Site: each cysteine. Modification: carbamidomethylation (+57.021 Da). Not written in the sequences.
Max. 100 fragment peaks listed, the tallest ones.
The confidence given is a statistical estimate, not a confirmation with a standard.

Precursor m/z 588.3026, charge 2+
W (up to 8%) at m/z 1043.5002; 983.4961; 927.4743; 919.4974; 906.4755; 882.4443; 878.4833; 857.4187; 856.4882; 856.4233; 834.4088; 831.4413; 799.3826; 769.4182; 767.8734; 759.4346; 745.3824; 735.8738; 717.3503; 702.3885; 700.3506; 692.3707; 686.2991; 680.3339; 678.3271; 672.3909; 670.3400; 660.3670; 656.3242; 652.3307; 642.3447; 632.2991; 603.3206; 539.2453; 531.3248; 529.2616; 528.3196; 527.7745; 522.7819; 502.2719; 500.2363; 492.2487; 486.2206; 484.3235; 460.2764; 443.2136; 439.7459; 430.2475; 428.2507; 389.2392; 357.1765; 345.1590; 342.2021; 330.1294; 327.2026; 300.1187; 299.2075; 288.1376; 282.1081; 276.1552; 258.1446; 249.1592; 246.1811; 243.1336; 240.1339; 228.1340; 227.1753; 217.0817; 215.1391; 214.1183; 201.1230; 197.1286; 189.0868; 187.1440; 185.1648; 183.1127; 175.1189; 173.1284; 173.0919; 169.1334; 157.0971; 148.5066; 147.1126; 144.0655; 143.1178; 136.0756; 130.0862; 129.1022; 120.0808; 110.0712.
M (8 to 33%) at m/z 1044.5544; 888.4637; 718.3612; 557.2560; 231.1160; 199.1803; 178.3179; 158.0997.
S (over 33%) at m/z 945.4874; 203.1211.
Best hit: MVGGIEEAIEK
Confidence in the match: 99%
Mods: none
Molecular formula: C50H86N12O18S
Calculated mass: 1174.5904 Da
Backbone bonds with an ion: 9 of 10
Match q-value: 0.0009
Neutral mass: 1174.591 Da
Peptide ends: one end was not made by the enzyme
Ion assignments: 129.1022 [y1-H2O], 130.0862 [y1-NH3], 147.1126 [y1], 157.0971 [internal VG], 203.1211 [a2], 214.1183 [internal VGG], 215.1391 [internal IE-CO], 228.1340 [internal GGI], 231.1160 [b2], 243.1336 [internal IE], 258.1446 [y2-H2O], 276.1552 [y2], 288.1376 [b3], 327.2026 [internal VGGI], 330.1294 [internal EEA], 345.1590 [b4], 357.1765 [internal GGIE], 389.2392 [y3], 443.2136 [internal IEEA], 460.2764 [y4], 522.7819 [y10^2], 700.3506 [y6-H2O], 718.3612 [y6], 831.4413 [y7], 882.4443 [b9-H2O], 888.4637 [y8], 927.4743 [y9-H2O], 945.4874 [y9], 1044.5544 [y10]

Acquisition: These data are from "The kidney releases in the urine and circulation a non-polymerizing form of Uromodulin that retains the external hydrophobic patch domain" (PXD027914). The sample: organism: Homo sapiens; method: Orbitrap Fusion Lumos, trypsin digest, EThcD. The sample was digested using trypsin. Fragmentation type: HCD.